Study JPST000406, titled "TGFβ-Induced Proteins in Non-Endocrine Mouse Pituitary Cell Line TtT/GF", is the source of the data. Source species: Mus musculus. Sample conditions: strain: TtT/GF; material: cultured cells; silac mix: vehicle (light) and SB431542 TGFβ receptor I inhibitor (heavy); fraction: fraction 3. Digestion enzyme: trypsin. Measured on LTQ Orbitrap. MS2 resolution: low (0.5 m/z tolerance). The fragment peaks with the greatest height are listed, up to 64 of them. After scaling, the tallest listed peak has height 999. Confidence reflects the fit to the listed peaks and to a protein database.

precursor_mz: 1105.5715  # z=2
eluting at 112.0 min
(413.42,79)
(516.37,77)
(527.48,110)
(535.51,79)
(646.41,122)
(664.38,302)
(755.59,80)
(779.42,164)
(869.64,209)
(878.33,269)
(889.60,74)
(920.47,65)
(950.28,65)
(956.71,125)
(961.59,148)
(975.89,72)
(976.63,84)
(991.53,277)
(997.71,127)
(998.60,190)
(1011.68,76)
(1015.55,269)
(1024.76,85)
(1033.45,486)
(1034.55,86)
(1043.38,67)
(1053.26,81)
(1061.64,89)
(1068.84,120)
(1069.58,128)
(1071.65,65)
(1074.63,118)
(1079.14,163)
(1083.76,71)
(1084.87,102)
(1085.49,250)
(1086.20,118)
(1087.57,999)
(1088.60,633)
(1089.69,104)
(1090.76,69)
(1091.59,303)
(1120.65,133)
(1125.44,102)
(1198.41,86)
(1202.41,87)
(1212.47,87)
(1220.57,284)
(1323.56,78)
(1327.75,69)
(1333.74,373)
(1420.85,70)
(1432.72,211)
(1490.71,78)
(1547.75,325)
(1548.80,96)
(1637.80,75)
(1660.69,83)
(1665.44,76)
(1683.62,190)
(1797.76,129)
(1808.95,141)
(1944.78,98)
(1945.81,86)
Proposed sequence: STAISLFYELSENDLNFIK[Label:13C(6)]
Probability: 0.99
Modifications: a heavy SILAC label on K19
Error: +1.6 ppm
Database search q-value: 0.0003
From protein: Elongation factor 2 (Eef2, P58252)
Position in protein: 72-90
Precursor neutral mass: 2209.128 Da
Assigned peaks:
ion	m/z
y3+	413.42
y4+	527.48
y6+	755.59
y7+	869.64
y8+	998.60
y9+	1085.49
y10+	1198.41
y11+	1327.75
y11++	664.38
y12+	1490.71
y13+	1637.80
y16++	975.89
y17++	1011.68
b10+	1125.44
b11+	1212.47
b15+	1683.62
b16+	1797.76
b17+	1944.78
b12-H2O+	1323.56
b17+ isotope	1945.81